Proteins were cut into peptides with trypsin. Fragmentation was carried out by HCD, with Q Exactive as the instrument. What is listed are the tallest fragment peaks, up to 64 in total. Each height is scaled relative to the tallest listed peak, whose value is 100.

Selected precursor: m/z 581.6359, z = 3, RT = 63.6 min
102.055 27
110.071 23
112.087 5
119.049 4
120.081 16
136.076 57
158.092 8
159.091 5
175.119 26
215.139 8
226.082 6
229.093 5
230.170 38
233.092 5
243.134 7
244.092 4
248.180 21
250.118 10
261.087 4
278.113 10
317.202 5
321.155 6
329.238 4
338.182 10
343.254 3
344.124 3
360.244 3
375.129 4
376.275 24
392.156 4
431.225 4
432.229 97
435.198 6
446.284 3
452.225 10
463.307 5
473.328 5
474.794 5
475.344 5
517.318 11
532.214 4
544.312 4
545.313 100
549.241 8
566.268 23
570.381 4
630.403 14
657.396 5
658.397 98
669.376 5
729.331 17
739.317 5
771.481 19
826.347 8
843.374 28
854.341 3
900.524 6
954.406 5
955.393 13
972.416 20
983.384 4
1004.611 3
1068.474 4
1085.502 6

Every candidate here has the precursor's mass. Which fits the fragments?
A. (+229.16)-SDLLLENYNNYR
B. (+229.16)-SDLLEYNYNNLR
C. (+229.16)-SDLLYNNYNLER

The answer is A, (+229.16)-SDLLLENYNNYR. Matched b and y ions: 14 for A, 6 for B and 6 for C.

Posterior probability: 99%
Annotation: {"Imm-E": 102.055, "Imm-R-NH3": 112.087, "Imm-Y": 136.076, "y1-NH3": 158.092, "y1": 175.119, "int LE-CO": 215.139, "int EN-H2O": 226.082, "int NN": 229.093, "tag ion": 230.170, "int LE": 243.134, "int EN": 244.092, "int NY-CO": 250.118, "int NY": 278.113, "b1": 317.202, "y2-NH3": 321.155, "y2": 338.182, "int NYN": 392.156, "b2": 432.229, "y3-NH3": 435.198, "y3": 452.225, "a3": 517.318, "b3": 545.313, "y4-NH3": 549.241, "y4": 566.268, "a4": 630.403, "b4": 658.397, "y5": 729.331, "b5": 771.481, "y6-NH3": 826.347, "y6": 843.374, "b6": 900.524, "y7-H2O": 954.406, "y7-NH3": 955.393, "y7": 972.416, "y8-NH3": 1068.474, "y8": 1085.502}